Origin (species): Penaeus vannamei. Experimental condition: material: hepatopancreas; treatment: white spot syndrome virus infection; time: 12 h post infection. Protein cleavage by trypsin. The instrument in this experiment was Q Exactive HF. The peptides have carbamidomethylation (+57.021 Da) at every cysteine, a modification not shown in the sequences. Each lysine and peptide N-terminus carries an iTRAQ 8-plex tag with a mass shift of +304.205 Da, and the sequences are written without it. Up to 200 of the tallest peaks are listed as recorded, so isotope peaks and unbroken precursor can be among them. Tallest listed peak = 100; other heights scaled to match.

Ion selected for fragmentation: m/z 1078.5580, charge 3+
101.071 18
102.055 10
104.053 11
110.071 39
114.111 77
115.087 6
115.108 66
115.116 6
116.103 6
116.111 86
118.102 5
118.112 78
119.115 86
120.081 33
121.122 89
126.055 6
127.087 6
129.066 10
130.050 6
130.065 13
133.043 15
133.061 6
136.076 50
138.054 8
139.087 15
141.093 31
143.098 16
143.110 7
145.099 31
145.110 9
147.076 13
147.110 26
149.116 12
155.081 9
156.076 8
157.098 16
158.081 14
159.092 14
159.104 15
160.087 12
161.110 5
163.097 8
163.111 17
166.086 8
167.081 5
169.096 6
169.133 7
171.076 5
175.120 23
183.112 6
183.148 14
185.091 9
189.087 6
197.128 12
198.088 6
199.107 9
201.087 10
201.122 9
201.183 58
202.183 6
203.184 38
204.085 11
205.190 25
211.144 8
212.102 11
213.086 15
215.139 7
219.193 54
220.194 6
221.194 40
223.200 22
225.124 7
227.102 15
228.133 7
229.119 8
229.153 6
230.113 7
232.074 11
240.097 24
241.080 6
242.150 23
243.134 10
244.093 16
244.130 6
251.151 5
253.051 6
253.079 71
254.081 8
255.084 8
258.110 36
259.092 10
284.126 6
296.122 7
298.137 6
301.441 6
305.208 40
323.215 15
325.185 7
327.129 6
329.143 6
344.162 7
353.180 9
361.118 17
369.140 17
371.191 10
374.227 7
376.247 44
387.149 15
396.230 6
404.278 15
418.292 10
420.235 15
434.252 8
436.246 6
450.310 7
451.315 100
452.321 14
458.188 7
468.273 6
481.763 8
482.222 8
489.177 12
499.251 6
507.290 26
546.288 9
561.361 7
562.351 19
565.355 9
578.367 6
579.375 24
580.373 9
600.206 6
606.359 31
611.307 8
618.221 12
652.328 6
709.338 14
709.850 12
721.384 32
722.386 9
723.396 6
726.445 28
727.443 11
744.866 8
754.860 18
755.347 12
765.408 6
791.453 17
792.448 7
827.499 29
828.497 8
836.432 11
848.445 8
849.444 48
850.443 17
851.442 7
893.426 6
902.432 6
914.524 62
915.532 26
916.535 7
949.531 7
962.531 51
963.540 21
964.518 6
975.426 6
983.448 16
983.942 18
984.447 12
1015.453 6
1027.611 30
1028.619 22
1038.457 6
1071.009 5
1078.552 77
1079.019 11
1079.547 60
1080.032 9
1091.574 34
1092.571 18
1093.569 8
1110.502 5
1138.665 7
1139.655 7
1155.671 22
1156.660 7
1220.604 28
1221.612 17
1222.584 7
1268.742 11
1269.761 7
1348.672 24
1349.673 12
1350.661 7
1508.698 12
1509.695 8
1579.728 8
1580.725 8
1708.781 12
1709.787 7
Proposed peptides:
1) AMVDQIEEQCAEQELQLSTFQK: 90%
Chemical formula: C124[13C]14H225N35[15N]2O47S2
Precursor mass error: +9.8 ppm
Cleavages seen: 20 of 21
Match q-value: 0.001
Measured neutral mass: 3232.652 Da
Peak identities: Q immonium 101.071; E immonium 102.055; M immonium 104.053; reporter 114.111; reporter 115.108; reporter 115.116; reporter 116.103; reporter 116.111; reporter 118.102; reporter 118.112; reporter 119.115; reporter 121.122; C(cam) immonium 133.043; int(AEQ) 329.143; int(QIE-18) 353.180; int(CAE) 361.118; int(EEQ-18) 369.140; int(QIE) 371.191; b(1) 376.247; int(EEQ) 387.149; y(1) 451.315; y(1) M+1 452.321; int(AEQE) 458.188; int(EQCA) 489.177; int(QELQ) 499.251; b(2) 507.290; y(2)-17 562.351; a(3) 578.367; y(2) 579.375; y(2) M+1 580.373; b(3) 606.359; b(4) 721.384; b(4) M+1 722.386; y(3) 726.445; y(3) M+1 727.443; y(4) 827.499; y(4) M+1 828.497; b(5) 849.444; b(5) M+1 850.443; b(5) M+2 851.442; y(5) 914.524; y(5) M+1 915.532; y(5) M+2 916.535; b(6) 962.531; b(6) M+1 963.540; y(6) 1027.611; y(6) M+1 1028.619; precursor(3+) 1078.552; b(7) 1091.574; b(7) M+1 1092.571; b(7) M+2 1093.569; y(7) 1155.671; b(8) 1220.604; b(8) M+1 1221.612; y(8) 1268.742; b(9) 1348.672; b(9) M+1 1349.673; b(10) 1508.698; b(10) M+1 1509.695; b(11) 1579.728; b(11) M+1 1580.725; b(12) 1708.781; b(12) M+1 1709.787